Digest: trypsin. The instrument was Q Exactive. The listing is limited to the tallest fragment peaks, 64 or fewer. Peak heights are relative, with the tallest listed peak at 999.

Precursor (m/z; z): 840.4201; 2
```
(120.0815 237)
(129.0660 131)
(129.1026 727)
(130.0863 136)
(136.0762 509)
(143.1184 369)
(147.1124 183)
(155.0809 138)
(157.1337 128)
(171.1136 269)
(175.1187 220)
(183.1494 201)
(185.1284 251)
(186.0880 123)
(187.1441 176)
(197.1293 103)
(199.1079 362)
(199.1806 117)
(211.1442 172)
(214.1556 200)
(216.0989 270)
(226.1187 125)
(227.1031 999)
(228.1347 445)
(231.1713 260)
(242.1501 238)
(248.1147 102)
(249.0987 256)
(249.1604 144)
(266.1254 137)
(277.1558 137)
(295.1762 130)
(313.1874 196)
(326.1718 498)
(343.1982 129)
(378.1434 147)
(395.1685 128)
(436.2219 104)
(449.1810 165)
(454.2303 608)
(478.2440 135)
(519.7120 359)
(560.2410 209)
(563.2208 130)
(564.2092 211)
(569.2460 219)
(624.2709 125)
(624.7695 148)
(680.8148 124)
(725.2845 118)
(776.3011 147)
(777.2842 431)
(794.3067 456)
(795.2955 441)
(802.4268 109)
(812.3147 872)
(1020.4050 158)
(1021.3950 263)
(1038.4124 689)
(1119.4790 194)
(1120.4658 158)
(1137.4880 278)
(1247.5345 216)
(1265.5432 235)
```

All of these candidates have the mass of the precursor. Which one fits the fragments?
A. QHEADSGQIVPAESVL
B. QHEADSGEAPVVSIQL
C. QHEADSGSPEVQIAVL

Selected: C, QHEADSGSPEVQIAVL. Ion types: b and y; matched: 4 for A, 3 for B and 10 for C.

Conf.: 0.99
Marked peaks:
mz,ion
143.1184,int. AV-CO
157.1337,int. IA-CO
171.1136,int. AV
185.1284,int. IA
199.1079,int. PE-CO
214.1556,int. QI-CO
227.1031,int. PE
228.1347,int. VQ
231.1713,y2
242.1501,int. QI
248.1147,b2-H2O
249.0987,b2-NH3
266.1254,b2
313.1874,int. QIA
326.1718,int. PEV
378.1434,b3-NH3
395.1685,b3
449.1810,b4-NH3
454.2303,int. PEVQ
519.7120,b10^2+
560.2410,b11-H2O^2+
563.2208,b5-H2O
564.2092,b5-NH3
569.2460,b11^2+
624.2709,b12-H2O^2+
624.7695,b12-H2O^2+ isotope
680.8148,b13-H2O^2+
725.2845,b7
794.3067,b8-H2O
795.2955,b8-NH3
812.3147,b8
1020.4050,b10-H2O
1021.3950,b10-NH3
1038.4124,b10
1119.4790,b11-H2O
1120.4658,b11-NH3
1137.4880,b11
1247.5345,b12-H2O
1265.5432,b12